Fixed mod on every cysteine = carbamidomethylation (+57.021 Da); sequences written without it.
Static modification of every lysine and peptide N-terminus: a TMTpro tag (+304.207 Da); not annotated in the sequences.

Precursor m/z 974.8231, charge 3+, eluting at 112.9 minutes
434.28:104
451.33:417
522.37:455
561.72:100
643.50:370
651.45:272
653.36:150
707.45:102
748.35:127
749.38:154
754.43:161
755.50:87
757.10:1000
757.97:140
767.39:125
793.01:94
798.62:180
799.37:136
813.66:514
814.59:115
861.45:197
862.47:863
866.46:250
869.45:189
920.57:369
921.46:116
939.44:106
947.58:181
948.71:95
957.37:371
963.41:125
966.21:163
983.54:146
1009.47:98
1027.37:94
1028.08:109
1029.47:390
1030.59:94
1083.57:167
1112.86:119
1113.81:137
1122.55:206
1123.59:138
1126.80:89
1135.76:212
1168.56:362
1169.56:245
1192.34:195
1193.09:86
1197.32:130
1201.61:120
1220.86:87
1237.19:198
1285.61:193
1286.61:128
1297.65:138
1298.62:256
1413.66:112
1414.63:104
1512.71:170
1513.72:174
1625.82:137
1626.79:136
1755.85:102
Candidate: ESETEELYQVIEGQNDTMAK
Posterior probability: 99%
Mods: only the fixed ones | Monoisotopic mass: 2921.4461 Da | Precursor mass error: +0.5 ppm | Cleavages seen: 14 of 19 | Observed mass: 2921.447 Da
Labelled peaks: 451.33 -> y1 +K | 522.37 -> y2 +A | 653.36 -> y3 +M | 754.43 -> y4 +T | 869.45 -> y5 +D | 983.54 -> y6 +N | 1168.56 -> y8 +GQ | 1297.65 -> y9 +E | 957.37 -> y14++ | 434.28 -> b1 +E | 1009.47 -> b6 | 1122.55 -> b7 +L | 1285.61 -> b8 +Y | 643.50 -> b8++ | 1413.66 -> b9 +Q | 707.45 -> b9++ | 1512.71 -> b10 +V | 757.10 -> b10++ | 1625.82 -> b11 +I | 813.66 -> b11++ | 1027.37 -> b15++ | 1135.76 -> b17++ +DT | 862.47 -> b5-H2O | 1123.59 -> b7 isotope | 1169.56 -> y8 isotope | 1286.61 -> b8 isotope | 1414.63 -> b9 isotope | 1513.72 -> b10 isotope | 1626.79 -> b11 isotope

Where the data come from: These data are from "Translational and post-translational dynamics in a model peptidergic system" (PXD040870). Sampled organism(s): Rattus norvegicus. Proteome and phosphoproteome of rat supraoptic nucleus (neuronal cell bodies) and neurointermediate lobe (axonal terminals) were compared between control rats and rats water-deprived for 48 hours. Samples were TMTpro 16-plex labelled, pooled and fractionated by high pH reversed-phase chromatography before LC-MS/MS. Tissue lysed, trypsin digested, TMTpro 16-plex labelled and pooled; high pH reversed-phase fractionation (20 fractions) or TiO2/FeNTA phosphopeptide enrichment; nano-LC Orbitrap Fusion Lumos, SPS-MS3. Conditions of this sample: strain: Sprague Dawley; material: supraoptic nucleus (neuronal cell bodies); group: treatments mixed within TMT plex: control and 48 h water deprivation; fraction: 13. The sample was digested using trypsin. Mass spectrometer: Orbitrap Fusion Lumos. Fragmentation method: CID. Fragment m/z values are accurate only to about 0.5.